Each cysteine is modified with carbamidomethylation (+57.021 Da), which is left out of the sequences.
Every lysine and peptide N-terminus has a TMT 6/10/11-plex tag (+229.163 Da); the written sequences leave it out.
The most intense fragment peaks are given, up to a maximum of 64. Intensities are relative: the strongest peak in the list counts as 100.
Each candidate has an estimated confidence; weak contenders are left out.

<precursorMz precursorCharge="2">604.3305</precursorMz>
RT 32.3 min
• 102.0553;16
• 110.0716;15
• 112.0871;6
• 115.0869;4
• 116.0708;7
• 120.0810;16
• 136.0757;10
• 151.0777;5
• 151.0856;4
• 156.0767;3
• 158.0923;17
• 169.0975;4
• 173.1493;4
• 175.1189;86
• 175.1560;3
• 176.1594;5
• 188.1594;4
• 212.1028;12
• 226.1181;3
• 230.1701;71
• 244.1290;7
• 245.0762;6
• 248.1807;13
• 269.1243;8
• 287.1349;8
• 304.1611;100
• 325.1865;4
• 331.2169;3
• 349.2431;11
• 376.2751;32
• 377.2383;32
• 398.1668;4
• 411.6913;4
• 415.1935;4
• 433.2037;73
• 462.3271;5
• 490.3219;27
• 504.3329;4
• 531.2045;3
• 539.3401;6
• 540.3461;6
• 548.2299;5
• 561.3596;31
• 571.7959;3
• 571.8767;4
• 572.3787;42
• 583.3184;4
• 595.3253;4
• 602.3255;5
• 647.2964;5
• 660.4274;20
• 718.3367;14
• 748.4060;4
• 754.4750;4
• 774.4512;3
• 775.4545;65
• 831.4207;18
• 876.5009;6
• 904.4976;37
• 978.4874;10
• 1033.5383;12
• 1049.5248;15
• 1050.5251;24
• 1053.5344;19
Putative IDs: {"FLAVDEER": 0.99}
PTMs: only the fixed ones
Monoisotopic mass: 1206.6447 Da
Error: +1.4 ppm
Bond coverage: 7 of 7
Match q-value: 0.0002
Neutral mass: 1206.646 Da
Order not shown by the fragments: none
Assignments:
* 102.0553 = imm E
* 112.0871 = imm R-17
* 120.0810 = imm F
* 158.0923 = y1-17
* 175.1189 = y1
* 230.1701 = tag ion
* 245.0762 = internal DE
* 287.1349 = y2-17
* 304.1611 = y2
* 349.2431 = a1
* 377.2383 = b1
* 415.1935 = y3-18
* 433.2037 = y3
* 462.3271 = a2
* 490.3219 = b2
* 531.2045 = y4-17
* 548.2299 = y4
* 561.3596 = b3
* 595.3253 = parent-18(2+)
* 647.2964 = y5
* 660.4274 = b4
* 718.3367 = y6
* 775.4545 = b5
* 831.4207 = y7
* 876.5009 = a6
* 904.4976 = b6
* 1033.5383 = b7

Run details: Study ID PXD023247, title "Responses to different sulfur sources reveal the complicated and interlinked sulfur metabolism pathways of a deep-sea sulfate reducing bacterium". Organism of origin: Oceanidesulfovibrio marinus. Sample conditions: run type: fraction series; strain: CS1; material: cells. Proteolysis was carried out with trypsin. The spectra come from Q Exactive Plus, and fragmentation was by HCD.